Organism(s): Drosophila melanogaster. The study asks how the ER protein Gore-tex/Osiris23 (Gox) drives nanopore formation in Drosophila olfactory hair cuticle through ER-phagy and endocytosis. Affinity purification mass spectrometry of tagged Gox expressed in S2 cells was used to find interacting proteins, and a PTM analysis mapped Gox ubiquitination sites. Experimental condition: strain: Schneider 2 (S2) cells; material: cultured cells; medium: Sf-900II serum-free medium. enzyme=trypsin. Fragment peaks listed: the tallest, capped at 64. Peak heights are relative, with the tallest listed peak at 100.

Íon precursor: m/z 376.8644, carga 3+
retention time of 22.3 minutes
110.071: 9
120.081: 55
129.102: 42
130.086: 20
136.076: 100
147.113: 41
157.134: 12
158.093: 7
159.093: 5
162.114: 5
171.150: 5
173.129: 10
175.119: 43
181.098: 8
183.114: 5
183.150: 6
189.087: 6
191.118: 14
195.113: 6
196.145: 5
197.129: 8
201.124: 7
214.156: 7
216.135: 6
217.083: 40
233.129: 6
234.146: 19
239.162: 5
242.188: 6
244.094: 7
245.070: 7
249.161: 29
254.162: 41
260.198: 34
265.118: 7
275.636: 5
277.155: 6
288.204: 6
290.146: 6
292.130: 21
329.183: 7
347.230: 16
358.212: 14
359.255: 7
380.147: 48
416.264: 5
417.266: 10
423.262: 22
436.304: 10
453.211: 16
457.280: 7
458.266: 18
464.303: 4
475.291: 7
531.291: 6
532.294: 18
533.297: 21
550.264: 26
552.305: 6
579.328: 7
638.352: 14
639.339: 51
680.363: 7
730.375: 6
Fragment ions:
175.12 y_1 +R
290.15 y_2 +D
453.21 y_3 +Y
550.26 y_4 +P
275.64 y_4 2+
254.16 b_2 +RP
464.30 b_4 +PI
579.33 b_5 +D
158.09 y_1-NH3
436.30 a_4
136.08 immonium Y
Ranking: {"RPPIDPYDR": "almost certain, 99%"}
Modifications: none
Monoisotopic mass: 1127.5724 Da
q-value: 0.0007
Taxon: Drosophila melanogaster
Residues the ladder does not order: R1-P2, P3-I4